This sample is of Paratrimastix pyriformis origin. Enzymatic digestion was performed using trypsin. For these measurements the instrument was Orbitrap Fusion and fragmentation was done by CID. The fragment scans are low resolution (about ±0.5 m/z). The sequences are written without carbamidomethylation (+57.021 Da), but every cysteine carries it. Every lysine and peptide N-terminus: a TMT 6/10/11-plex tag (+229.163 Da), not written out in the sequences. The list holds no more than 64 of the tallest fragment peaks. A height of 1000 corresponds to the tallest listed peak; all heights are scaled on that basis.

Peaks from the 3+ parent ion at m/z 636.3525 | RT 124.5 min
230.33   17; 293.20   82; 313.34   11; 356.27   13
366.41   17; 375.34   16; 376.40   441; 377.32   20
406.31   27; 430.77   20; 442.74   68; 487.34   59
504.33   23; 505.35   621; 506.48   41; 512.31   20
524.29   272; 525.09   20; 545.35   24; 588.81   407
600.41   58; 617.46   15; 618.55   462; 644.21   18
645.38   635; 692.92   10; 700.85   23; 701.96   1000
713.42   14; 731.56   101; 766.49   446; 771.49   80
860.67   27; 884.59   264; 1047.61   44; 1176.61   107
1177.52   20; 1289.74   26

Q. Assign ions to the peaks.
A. 376.40 y1 +K | 505.35 y2 +E | 618.55 y3 +I | 731.56 y4 +I | 860.67 y5 +E | 512.31 y6²⁺ +Y | 545.35 b3 +EAD | 771.49 b5 +PE | 884.59 b6 +L | 442.74 b6²⁺ | 1047.61 b7 +Y | 524.29 b7²⁺ | 1176.61 b8 +E | 588.81 b8²⁺ | 1289.74 b9 +I | 645.38 b9²⁺ | 701.96 b10²⁺ +I | 766.49 b11²⁺ +E | 487.34 y2-H2O | 600.41 y3-H2O | 377.32 y1 iso1 | 506.48 y2 iso1 | 1177.52 b8 iso1

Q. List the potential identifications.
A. EADPELYEIIEK
Estimated probability: 99%

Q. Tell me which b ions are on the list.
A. b3, b5, b6, b7, b8, b9, b10 and b11.